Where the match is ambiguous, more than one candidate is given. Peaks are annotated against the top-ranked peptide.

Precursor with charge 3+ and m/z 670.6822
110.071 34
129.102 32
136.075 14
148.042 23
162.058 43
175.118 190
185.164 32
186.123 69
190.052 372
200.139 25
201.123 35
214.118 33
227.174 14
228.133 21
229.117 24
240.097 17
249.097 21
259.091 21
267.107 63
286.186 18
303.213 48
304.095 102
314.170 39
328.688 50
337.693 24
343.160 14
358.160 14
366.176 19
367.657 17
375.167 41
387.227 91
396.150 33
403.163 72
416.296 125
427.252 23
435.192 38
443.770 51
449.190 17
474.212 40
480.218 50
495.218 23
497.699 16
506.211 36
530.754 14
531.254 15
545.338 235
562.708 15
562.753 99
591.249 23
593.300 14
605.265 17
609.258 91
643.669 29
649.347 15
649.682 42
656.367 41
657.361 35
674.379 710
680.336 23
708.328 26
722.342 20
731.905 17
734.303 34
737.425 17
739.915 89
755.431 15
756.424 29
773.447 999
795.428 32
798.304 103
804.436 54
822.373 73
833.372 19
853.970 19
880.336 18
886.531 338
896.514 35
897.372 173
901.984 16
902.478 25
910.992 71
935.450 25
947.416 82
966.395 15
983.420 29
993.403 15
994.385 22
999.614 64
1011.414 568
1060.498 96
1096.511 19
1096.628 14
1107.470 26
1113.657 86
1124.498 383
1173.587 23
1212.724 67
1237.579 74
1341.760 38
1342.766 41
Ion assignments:
175.12  y1 +R
303.21  y2 +K
416.30  y3 +L
545.34  y4 +E
674.38  y5 +E
337.69  y5++
773.45  y6 +V
387.23  y6++
886.53  y7 +L
443.77  y7++
999.61  y8 +L
1113.66  y9 +N
1212.72  y10 +V
1341.76  y11 +E
739.92  y12++ +H
804.44  y13++ +E
853.97  y14++ +V
910.99  y15++ +N
190.05  b1 +[Acetyl]-M[Oxidation]
304.10  b2 +N
403.16  b3 +V
798.30  b6 +EHE
897.37  b7 +V
449.19  b7++
1011.41  b8 +N
506.21  b8++
1124.50  b9 +L
562.75  b9++
1237.58  b10 +L
286.19  y2-NH3
200.14  y3-NH3++
656.37  y5-H2O
328.69  y5-H2O++
755.43  y6-H2O
756.42  y6-NH3
1096.63  y9-NH3
795.43  y13-H2O++
901.98  y15-H2O++
902.48  y15-NH3++
240.10  b2-CH4SO
605.27  b5-CH4SO
734.30  b6-CH4SO
833.37  b7-CH4SO
947.42  b8-CH4SO
993.40  b8-H2O
994.39  b8-NH3
497.70  b8-NH3++
1060.50  b9-CH4SO
1107.47  b9-NH3
1173.59  b10-CH4SO
162.06  a1
375.17  a3
983.42  a8
649.35  prec-CH4SO+++
186.12  int(NV-CO)
201.12  int(VE-CO)
214.12  int(NV)
227.17  int(LL)
228.13  int(NL)
229.12  int(VE)
249.10  int(EH-H2O)
259.09  int(EE)
267.11  int(EH)
343.16  int(NVE)
358.16  int(VEE)
366.18  int(VEH)
396.15  int(EHE)
480.22  int(NVEH)
495.22  int(VEHE)
110.07  imm(H)
1342.77  y11 13C
Proposed sequence: [Acetyl]-M[Oxidation]NVEHEVNLLVEELKR [0.99]
PTMs: acetylation on the N-terminus and oxidation on M1
Monoisotopic mass: 2009.0252 Da
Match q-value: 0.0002

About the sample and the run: The biological material was derived from Actinia fragacea. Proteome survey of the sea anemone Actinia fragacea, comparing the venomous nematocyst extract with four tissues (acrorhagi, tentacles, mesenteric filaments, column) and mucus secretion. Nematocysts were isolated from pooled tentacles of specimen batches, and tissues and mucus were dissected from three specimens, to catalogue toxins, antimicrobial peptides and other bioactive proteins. Conditions of this sample: extract: SDT buffer protein extract, trypsin digest. The digesting enzyme was trypsin. Instrument used: Q Exactive HF.